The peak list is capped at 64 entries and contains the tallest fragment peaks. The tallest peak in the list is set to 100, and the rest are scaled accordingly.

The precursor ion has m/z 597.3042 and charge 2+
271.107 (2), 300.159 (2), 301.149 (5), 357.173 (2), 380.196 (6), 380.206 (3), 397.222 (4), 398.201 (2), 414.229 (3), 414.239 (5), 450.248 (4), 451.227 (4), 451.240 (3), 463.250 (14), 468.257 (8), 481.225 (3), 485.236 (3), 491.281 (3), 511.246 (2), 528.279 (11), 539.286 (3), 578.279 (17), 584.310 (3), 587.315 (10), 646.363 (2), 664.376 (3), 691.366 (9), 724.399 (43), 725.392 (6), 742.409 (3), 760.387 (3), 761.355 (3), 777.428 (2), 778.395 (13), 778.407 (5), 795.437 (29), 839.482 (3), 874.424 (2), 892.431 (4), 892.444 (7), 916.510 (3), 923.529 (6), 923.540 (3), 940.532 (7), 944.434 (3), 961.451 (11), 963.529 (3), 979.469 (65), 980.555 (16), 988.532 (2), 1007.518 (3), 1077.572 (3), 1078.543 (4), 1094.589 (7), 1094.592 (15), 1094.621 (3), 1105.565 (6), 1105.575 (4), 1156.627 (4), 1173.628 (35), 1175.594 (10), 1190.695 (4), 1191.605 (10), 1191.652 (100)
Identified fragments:
ion	m/z
b4-H2O	398.201
y4	463.250
y9-H2O^2	481.225
b5-H2O	485.236
y5	578.279
y6	691.366
y7-H2O	760.387
y7	778.395
y8-H2O	874.424
y8	892.431
y9-H2O	961.451
y9	979.469
First choice: TISNSIDSQTK [0.99]
Formula: C48H84N14O21
Monoisotopic mass: 1192.5935 Da
Mass error: +0.3 ppm
Intensity explained: 25%
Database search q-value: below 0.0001
Protein match: Teneurin-like YD-shell domain-containing protein (D1632_10710, A0A3M7LBY0)
Protein's organism: Chryseobacterium nematophagum
Neutral mass: 1192.594 Da

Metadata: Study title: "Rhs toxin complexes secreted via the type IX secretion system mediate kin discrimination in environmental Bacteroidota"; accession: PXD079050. Species: Chryseobacterium nematophagum. Enzyme: trypsin. Mass spectrometer used: timsTOF HT.